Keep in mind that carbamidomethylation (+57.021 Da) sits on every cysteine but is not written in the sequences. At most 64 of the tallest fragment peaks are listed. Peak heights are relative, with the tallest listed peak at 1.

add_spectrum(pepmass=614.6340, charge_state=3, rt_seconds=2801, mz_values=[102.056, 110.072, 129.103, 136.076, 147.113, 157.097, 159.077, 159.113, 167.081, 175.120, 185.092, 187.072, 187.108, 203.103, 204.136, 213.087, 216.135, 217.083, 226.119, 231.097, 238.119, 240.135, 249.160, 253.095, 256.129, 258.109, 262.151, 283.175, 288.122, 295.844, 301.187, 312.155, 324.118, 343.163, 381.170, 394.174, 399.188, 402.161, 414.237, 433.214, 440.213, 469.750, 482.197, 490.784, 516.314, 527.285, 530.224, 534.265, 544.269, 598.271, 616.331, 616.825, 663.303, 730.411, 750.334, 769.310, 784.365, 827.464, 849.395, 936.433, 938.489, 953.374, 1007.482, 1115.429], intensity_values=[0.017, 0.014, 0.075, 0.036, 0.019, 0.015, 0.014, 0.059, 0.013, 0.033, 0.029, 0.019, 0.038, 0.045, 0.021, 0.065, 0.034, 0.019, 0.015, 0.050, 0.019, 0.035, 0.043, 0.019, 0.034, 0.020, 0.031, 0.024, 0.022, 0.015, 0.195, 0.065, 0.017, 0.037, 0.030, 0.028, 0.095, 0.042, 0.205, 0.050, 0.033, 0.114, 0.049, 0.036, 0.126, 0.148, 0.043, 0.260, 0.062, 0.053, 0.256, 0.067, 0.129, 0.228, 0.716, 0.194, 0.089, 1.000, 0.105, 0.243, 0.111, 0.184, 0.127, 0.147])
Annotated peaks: y(1) 147.113, y(2) 204.136, y(3) 301.187, y(5) 516.314, y(7) 730.411, y(8) 827.464, y(8)^2 414.237, b(2) 231.097, b(3) 288.122, b(4) 402.161, b(5) 530.224, y(1)-18 129.103, y(2)-17 187.108, y(3)-18 283.175, y(9)-18 938.489, y(9)-18^2 469.750, b(2)-18 213.087, b(8)-18 769.310, a(2) 203.103, int(GV) 157.097, int(EG-28) 159.077, int(EG) 187.072, int(SK) 216.135, int(AEG) 258.109, int(PDV) 312.155, int(PDVS) 399.188, int(PDVSK) 527.285, immonium E 102.056
Ranked matches: {"TEGNQAEGVEPDVSKPGK": "99%"}
Modifications: none
Molecular formula: C76H124N22O31
Theoretical neutral mass: 1840.8803 Da
Error: -0.1 ppm
Matched intensity: 49%
Backbone bonds with an ion: 10 of 17
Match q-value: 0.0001
From protein: SAG-related sequence SRS48Q (TGRH88_038590, A0A7J6JYW6)
Location: 155-172
Taxon: Toxoplasma gondii
Order not shown by the fragments: T1-E2, A6-E10, D12-V13, S14-K15

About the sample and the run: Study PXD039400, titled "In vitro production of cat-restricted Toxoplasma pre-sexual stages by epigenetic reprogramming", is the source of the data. Species in the dataset: Homo sapiens and Toxoplasma gondii RH. Sample details: strain: RH AP2XII-1 mAID / AP2XI-2 mAID; material: infected human foreskin fibroblast cells; genotype: AP2XII-1 and AP2XI-2 conditional double knockdown (auxin-inducible degron); treatment: indole-3-acetic acid (AP2 depletion); time: 48 h; medium: DMEM with 10% fetal bovine serum. The proteins were cleaved with trypsin. Spectra were acquired on Q Exactive HF.